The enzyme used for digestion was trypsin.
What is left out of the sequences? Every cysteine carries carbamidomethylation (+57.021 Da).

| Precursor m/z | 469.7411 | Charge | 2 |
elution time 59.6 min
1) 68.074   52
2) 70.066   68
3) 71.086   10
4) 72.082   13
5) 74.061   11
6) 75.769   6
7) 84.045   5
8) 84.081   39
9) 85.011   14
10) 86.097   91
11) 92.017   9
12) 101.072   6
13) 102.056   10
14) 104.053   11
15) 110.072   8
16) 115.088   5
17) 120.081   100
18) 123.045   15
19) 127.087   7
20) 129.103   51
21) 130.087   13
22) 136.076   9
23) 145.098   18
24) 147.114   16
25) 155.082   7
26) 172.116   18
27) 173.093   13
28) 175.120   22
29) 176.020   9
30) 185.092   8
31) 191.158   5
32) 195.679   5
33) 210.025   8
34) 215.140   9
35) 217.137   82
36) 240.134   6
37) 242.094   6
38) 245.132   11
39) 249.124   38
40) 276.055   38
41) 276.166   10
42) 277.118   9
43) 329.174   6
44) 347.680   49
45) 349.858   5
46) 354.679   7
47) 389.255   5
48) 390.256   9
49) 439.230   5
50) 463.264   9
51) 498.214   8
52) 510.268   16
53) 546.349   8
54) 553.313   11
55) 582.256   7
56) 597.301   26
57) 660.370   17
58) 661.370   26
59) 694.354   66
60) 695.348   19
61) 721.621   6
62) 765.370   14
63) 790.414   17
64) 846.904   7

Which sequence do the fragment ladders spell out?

Taking the precursor at m/z 469.7411 with its charge of 2+, we get a neutral mass of 937.468 Da.

y series, reading in from the C-terminus, initial value water plus a proton (19.018):
y1 175.120: +156.102 = R
y2 276.166: +101.046 = T
y3 439.230: +163.064 = Y
y4 510.268: +71.038 = A
y5 597.301: +87.033 = S
y6 694.354: +97.053 = P
The last y ion falls 244.12 short of MH+, which corresponds to possibly F + P, or L/I + M

These steps get as far as (244.12 Da)PSAYTR, leaving the gaps open.

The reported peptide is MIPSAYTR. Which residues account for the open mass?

244.12 Da is MI, whose residues add up to 244.125.
The peptide's calculated mass is 937.469 Da.

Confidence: 99%
Peak annotations: 70.066 [Imm-P] | 74.061 [Imm-T] | 86.097 [Imm-L/I] | 104.053 [Imm-M] | 136.076 [Imm-Y] | 175.120 [y1+] | 217.137 [a2+] | 245.132 [b2+] | 276.166 [y2+] | 347.680 [y6++] | 439.230 [y3+] | 510.268 [y4+] | 597.301 [y5+] | 694.354 [y6+] | 790.414 [y7-NH3+]